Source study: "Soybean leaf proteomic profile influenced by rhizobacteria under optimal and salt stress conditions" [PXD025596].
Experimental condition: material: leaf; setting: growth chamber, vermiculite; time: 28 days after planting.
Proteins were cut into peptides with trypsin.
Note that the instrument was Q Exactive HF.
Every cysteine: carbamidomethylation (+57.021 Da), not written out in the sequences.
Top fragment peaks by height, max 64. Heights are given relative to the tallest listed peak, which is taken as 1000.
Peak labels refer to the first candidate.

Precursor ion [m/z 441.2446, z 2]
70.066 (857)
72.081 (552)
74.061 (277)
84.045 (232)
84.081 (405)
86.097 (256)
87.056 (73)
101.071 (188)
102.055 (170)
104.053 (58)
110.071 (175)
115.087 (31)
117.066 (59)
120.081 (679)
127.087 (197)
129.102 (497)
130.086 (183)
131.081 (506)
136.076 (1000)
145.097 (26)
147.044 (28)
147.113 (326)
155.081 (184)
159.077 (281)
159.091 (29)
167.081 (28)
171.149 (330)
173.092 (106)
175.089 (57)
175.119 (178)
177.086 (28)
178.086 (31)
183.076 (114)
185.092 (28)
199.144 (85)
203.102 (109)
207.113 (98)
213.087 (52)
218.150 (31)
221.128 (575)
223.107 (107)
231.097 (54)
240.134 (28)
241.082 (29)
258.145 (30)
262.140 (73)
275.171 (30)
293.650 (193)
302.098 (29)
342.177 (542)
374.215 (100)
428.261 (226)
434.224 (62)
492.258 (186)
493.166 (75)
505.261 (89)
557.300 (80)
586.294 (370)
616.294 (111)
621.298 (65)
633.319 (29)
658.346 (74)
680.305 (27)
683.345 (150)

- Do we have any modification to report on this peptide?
  No, none.

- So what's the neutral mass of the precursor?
  A neutral mass of 880.475 Da follows from (m/z − 1.00728) × 2.

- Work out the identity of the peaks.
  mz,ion
70.066,imm(P)
72.081,imm(V)
84.045,imm(Q-NH3)
101.071,imm(Q)
171.149,a2
175.119,y1
199.144,b2
293.650,y5++
342.177,y6++
374.215,y3
586.294,y5
683.345,y6

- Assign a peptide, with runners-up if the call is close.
  VVPPDQAR, 95%